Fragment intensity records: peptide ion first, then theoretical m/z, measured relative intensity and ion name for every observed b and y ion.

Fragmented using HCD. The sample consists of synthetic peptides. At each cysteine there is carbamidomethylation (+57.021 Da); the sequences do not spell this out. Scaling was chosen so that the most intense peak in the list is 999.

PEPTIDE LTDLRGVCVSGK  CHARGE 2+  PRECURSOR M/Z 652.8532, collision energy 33
147.113 369 y1
204.134 558 y2
215.139 108 b2
291.166 667 y3
330.166 70 b3
390.235 125 y4
431.732 15 y8(2+)
443.250 11 b4
458.239 106 b8(2+)
488.274 999 y9(2+)
545.787 100 y10(2+)
550.265 127 y5
596.311 183 y11(2+)
599.351 63 b5
649.334 17 y6
656.373 23 b6
706.355 95 y7
755.441 154 b7
862.456 39 y8
915.472 204 b8
975.540 60 y9
1014.540 252 b9
1090.567 125 y10
1101.572 235 b10
1158.594 172 b11
1191.615 62 y11

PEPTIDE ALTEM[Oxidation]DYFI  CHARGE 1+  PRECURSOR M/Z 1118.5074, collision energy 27
185.128 122 b2
279.170 103 y2
286.176 162 b3
415.219 289 b4
562.254 396 b5
677.281 999 b6
704.296 203 y5
833.339 91 y6
840.344 997 b7
934.386 100 y7
987.413 430 b8

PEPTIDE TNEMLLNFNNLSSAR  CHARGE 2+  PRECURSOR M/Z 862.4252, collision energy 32
175.119 119 y1
216.098 461 b2
246.156 50 y2
333.188 103 y3
345.140 786 b3
420.220 228 y4
476.181 243 b4
533.304 87 y5
589.265 143 b5
647.347 145 y6
702.349 45 b6
761.390 339 y7
908.458 459 y8
963.460 22 b8
1022.501 999 y9
1135.585 844 y10
1248.670 435 y11
1379.710 188 y12
1508.753 63 y13

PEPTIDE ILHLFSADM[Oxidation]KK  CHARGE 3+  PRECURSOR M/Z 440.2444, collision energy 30
147.113 306 y1
211.625 279 y3(2+)
227.175 142 b2
269.139 30 y4(2+)
275.208 121 y2
304.657 87 y5(2+)
348.173 109 y6(2+)
364.234 766 b3
421.707 113 y7(2+)
422.243 308 y3
477.318 169 b4
478.250 185 y8(2+)
537.270 331 y4
546.779 999 y9(2+)
603.321 472 y10(2+)
608.307 290 y5
624.387 79 b5
695.339 432 y6
711.419 62 b6
842.408 484 y7
897.483 34 b8
955.492 290 y8

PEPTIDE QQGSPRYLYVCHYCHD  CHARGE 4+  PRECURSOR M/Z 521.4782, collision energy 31
134.045 85 y1
257.124 22 b2
271.104 310 y2
366.132 241 y5(2+)
385.145 17 y8(3+)
431.134 241 y3
446.147 209 y6(2+)
465.743 12 b8(2+)
495.681 94 y7(2+)
529.227 72 y11(3+)
561.578 999 y12(3+)
577.213 194 y8(2+)
590.589 205 y13(3+)
594.198 418 y4
609.596 959 y14(3+)
633.755 43 y9(2+)
652.282 56 y15(3+)
654.332 38 b6
715.287 39 y10(2+)
731.257 365 y5
841.864 17 y12(2+)
891.287 267 y6
990.356 61 y7
1153.419 14 y8

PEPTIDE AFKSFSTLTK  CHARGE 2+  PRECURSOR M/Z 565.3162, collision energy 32
147.113 140 y1
219.113 99 b2
248.160 225 y2
347.208 30 b3
361.245 68 y3
434.240 83 b4
456.263 486 y8(2+)
462.292 58 y4
492.263 15 b9(2+)
529.798 171 y9(2+)
549.324 128 y5
581.308 16 b5
668.340 11 b6
696.393 239 y6
769.388 32 b7
783.425 999 y7
882.472 27 b8
911.520 404 y8
983.520 11 b9
1058.588 11 y9